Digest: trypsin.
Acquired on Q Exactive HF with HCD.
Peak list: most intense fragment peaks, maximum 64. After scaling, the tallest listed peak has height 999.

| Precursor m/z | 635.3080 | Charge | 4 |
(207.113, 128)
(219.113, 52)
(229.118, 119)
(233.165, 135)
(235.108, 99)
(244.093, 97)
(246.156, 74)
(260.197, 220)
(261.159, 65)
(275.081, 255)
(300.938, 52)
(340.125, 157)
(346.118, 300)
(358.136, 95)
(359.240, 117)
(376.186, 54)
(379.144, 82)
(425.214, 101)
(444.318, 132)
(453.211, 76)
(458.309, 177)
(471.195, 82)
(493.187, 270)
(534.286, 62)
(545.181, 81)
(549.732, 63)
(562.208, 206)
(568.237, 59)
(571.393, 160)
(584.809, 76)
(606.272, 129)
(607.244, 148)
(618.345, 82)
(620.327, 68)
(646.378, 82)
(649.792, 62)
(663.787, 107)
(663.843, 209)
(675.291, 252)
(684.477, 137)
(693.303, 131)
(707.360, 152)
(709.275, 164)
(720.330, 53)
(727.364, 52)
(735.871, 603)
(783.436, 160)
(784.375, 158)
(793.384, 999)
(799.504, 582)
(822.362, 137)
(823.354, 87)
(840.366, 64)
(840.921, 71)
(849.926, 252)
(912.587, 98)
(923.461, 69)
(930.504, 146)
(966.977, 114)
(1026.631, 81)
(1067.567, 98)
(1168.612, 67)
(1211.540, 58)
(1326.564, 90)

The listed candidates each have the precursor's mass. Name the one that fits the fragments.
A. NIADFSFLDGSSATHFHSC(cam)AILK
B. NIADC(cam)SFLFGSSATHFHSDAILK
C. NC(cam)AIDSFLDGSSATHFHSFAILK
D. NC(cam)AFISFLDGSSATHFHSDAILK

Chosen: D (NC(cam)AFISFLDGSSATHFHSDAILK). Count of matched b and y ions: 2 for A, 13 for B, 4 for C and 23 for D.

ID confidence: 99%
Assigned peaks: 207.113 (SF-CO internal); 219.113 (AF internal); 229.118 (LD internal); 233.165 (FI-CO internal); 235.108 (SF internal); 260.197 (y2); 261.159 (FI internal); 275.081 (b2); 340.125 (HSD internal); 346.118 (b3); 376.186 (FLD internal); 379.144 (C(cam)AF internal); 444.318 (y4); 493.187 (b4); 534.286 (y9^2); 584.809 (y10^2); 606.272 (b5); 620.327 (y11^2); 646.378 (y6); 663.843 (y12^2); 675.291 (b6-H2O); 693.303 (b6); 707.360 (y13^2); 727.364 (y14-NH3^2); 735.871 (y14^2); 783.436 (y7); 784.375 (y15-H2O^2); 793.384 (y15^2); 822.362 (b7-H2O); 840.366 (b7); 840.921 (y16-H2O^2); 849.926 (y16^2); 923.461 (y17^2); 930.504 (y8); 966.977 (y18^2); 1067.567 (y9); 1168.612 (y10)